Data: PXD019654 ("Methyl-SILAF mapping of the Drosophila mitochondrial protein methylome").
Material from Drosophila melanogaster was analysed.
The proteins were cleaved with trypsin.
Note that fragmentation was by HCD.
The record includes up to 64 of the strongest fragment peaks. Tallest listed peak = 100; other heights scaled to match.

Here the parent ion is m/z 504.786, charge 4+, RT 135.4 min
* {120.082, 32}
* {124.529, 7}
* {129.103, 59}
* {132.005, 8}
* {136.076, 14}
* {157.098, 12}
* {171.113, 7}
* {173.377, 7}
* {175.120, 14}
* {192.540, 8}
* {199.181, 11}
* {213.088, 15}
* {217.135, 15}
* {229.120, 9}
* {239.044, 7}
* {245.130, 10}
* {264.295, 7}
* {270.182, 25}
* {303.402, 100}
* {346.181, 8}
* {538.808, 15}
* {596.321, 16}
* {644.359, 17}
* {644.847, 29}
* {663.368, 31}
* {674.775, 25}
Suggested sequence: GVLLPFTPDIYRPMLQR (prob. 90%)
Elemental formula: C94H150N24O23S
Intensity explained: 57%
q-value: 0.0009
Matched peaks:
175.120,y1 +R
644.359,y5
538.808,y8^2 +IYR
596.321,y9^2 +D
644.847,y10^2 +P
157.098,b2 +GV
270.182,b3 +L
129.103,a2
213.088,int PD
217.135,int PF-CO
229.120,int DI
245.130,int PF
346.181,int PFT
120.082,immonium F
136.076,immonium Y